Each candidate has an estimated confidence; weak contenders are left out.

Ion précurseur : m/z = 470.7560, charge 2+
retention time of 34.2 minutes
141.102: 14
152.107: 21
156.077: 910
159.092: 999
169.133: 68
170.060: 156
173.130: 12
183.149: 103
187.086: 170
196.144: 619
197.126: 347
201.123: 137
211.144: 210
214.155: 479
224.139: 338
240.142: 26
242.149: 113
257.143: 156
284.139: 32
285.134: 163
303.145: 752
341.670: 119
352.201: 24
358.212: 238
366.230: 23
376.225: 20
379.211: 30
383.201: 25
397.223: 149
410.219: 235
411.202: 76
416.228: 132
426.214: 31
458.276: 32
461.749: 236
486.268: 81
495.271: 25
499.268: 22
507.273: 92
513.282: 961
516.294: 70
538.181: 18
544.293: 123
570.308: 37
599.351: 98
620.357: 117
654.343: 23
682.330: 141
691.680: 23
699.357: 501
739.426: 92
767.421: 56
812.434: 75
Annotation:
y1+ +H: 156.077
y2+ +F: 303.145
y3+ +L: 416.228
y4+ +P: 513.282
y4++: 257.143
y5+ +W: 699.357
y6+ +I: 812.434
b2+ +QI: 242.149
y2-H2O+: 285.134
y4-H2O+: 495.271
b2-H2O+: 224.139
b3-H2O+: 410.219
b3-NH3+: 411.202
b4-H2O+: 507.273
b5-H2O+: 620.357
b6-H2O+: 767.421
a2+: 214.155
precursor-H2O++: 461.749
int PL-CO: 183.149
int PL: 211.144
int WP: 284.139
int PLF: 358.212
int IWP: 397.223
int WPLF: 544.293
immonium W: 159.092
Suggested sequence: QIWPLFH
Assignment confidence: toss-up, 50%
Could also be: QLWPLFH, toss-up, 50%
The sequence fits with Ile and with Leu.

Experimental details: Organism(s): Arabidopsis thaliana. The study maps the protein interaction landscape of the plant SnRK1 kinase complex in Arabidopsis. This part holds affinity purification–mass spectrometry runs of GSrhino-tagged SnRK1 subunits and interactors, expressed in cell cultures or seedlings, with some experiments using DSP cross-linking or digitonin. Proteins were subjected to digestion with trypsin.